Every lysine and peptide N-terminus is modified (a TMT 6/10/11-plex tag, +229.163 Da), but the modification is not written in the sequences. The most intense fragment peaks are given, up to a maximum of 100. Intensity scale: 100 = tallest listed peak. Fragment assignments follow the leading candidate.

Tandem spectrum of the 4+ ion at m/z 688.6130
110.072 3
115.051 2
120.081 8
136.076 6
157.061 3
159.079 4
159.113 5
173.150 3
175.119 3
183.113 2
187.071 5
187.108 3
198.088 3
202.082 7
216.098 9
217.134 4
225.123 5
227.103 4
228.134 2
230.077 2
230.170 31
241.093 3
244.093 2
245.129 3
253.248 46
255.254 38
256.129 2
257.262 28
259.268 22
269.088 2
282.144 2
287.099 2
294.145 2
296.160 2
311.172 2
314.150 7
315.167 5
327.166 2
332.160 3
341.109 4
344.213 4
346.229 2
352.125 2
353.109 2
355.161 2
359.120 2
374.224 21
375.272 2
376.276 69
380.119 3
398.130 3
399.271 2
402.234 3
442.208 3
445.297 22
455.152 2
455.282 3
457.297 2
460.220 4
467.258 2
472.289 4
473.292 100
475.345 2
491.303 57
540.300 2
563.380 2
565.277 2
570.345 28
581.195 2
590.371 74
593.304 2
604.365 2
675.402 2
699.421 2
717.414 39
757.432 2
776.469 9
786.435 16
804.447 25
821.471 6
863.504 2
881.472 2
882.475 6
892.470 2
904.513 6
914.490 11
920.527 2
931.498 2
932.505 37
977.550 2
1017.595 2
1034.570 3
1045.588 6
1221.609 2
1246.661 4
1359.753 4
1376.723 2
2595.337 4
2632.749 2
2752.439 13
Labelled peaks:
* 115.051 = GG internal
* 120.081 = imm F
* 159.113 = SV-CO internal
* 187.071 = GE internal
* 187.108 = SV internal
* 198.088 = SQ-H2O internal
* 202.082 = SN internal
* 216.098 = SQ internal
* 217.134 = PF-CO internal
* 228.134 = NL internal
* 230.077 = GDG internal
* 230.170 = cleaved tag
* 244.093 = GEG internal
* 245.129 = PF internal
* 287.099 = GDGG internal
* 314.150 = PFS-H2O internal
* 315.167 = ISN internal
* 332.160 = PFS internal
* 346.229 = a2
* 359.120 = GEGD internal
* 374.224 = b2
* 376.276 = y1
* 445.297 = a3
* 455.282 = b3-H2O
* 460.220 = PFSQ internal
* 473.292 = b3
* 491.303 = y2
* 570.345 = b4
* 590.371 = y3
* 717.414 = b5
* 776.469 = y5
* 786.435 = b6-H2O
* 804.447 = b6
* 863.504 = y6
* 904.513 = a7
* 914.490 = b7-H2O
* 920.527 = y7
* 932.505 = b7
* 977.550 = y8
* 1017.595 = a8
* 1034.570 = y9
* 1045.588 = b8
* 1246.661 = b10
* 1359.753 = b11
Best match: GSVPFSQISNLGEGDGGGSSVVDK
Estimated confidence: almost certain, 99%
PTMs: only the fixed ones | Monoisotopic mass: 2750.4128 Da | Precursor error: +3.6 ppm | Cleavages seen: 17 of 23 | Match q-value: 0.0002 | Source protein: inositol-1,3,4-trisphosphate 5/6-kinase (KIW84_041840, A0A9D4XB81) | Protein positions: 26-49 | Species: Pisum sativum | Order not shown by the fragments: G1-S2, S9-N10, G12-D15, S20-V21

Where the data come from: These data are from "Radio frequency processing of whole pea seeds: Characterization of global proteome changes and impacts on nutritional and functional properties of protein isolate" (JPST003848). The sample analysed here came from Lathyrus oleraceus subsp. oleraceus. The proteins had been digested by trypsin. Which instrument? Q Exactive.